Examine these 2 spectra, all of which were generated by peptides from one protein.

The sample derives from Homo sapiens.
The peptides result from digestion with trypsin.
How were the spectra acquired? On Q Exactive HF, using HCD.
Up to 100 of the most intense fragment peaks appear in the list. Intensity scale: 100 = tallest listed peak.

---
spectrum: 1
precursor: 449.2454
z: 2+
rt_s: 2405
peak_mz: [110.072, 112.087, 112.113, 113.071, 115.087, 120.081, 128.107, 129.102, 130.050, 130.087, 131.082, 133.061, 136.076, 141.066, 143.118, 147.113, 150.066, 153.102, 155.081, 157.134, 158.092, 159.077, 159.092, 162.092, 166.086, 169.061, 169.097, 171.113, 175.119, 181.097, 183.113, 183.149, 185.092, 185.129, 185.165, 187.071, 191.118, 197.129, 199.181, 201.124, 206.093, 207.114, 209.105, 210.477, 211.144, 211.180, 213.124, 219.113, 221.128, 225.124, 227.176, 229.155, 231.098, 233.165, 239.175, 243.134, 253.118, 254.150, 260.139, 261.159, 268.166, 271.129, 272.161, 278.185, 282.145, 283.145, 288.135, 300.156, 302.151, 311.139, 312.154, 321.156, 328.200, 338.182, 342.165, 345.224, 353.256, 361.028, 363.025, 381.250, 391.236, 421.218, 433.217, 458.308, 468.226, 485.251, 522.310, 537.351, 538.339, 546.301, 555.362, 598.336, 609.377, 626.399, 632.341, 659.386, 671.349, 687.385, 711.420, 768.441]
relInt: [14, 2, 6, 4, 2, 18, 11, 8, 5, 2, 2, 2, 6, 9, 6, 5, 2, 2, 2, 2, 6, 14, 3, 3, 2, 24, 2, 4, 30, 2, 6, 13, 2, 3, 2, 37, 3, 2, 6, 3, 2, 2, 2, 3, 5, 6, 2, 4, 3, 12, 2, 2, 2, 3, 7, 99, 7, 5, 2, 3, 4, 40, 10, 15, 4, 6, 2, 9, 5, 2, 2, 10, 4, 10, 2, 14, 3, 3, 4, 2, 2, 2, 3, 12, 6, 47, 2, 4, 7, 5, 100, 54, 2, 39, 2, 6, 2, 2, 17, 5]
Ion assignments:
- y1+ +R, 175.119
- y2+ +Y, 338.182
- y3+ +F, 485.251
- y4+ +I, 598.336
- y5+ +L, 711.420
- y6+ +G, 768.441
- b1+ +(ac)-S, 130.050
- b2+ +G, 187.071
- b3+ +L, 300.156
- y1-NH3+, 158.092
- y2-NH3+, 321.156
- y3-NH3+, 468.226
- b2-H2O+, 169.061
- b3-H2O+, 282.145
- a2+, 159.077
- a3+, 272.161
- immonium R-NH3, 112.087
- immonium F, 120.081
- immonium Y, 136.076
Interpretation: (ac)-SGLIFYR (85%); else another sequence or form (15%)

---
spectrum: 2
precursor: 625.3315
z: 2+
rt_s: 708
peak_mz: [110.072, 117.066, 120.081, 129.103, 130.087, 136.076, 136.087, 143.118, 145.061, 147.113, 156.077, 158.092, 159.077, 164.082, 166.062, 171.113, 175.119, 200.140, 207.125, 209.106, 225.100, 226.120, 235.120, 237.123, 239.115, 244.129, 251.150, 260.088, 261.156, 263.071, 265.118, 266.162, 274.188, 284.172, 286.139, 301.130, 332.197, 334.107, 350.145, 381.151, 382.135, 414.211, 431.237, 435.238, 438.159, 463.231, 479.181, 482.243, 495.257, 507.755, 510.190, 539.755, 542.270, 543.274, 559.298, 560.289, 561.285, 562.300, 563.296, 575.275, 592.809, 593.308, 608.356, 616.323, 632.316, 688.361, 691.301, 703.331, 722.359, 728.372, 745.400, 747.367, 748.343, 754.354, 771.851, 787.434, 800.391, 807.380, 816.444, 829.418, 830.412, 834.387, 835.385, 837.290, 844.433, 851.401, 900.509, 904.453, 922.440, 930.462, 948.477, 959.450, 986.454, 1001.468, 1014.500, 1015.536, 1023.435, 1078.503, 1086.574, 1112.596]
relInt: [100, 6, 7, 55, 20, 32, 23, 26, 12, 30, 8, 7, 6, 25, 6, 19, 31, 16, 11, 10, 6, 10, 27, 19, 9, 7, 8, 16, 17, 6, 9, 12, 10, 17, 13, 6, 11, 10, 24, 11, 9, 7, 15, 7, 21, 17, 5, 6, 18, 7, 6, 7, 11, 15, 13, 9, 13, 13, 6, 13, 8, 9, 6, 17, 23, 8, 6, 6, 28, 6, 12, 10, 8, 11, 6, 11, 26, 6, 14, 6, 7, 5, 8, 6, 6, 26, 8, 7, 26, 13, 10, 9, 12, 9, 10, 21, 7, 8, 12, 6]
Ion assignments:
- y1+ +K, 147.113
- y2+ +H, 284.172
- y6+, 688.361
- y7+ +V, 787.434
- y8+ +I, 900.509
- y9+ +D, 1015.536
- y10+ +A, 1086.574
- b1+ +(+26)-H, 164.082
- b2+ +A, 235.120
- b3+ +D, 350.145
- b4+ +I, 463.231
- b5+ +V, 562.300
- y1-H2O+, 129.103
- y1-NH3+, 130.087
- y2-H2O+, 266.162
- b9-H2O+, 948.477
- b10-H2O++, 543.274
- a1+, 136.087
- a2+, 207.125
- a4+, 435.238
- precursor-H2O++, 616.323
- immonium H, 110.072
Interpretation: (+26)-HADIVTTTTHK (85%); else another sequence or form (15%)

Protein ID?
Serine hydroxymethyltransferase, mitochondrial (SHMT2, P34897).

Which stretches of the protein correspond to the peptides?
HADIVTTTTHK (270-280), SGLIFYR (287-293).

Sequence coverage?
4% of the protein: 18 of 504 residues.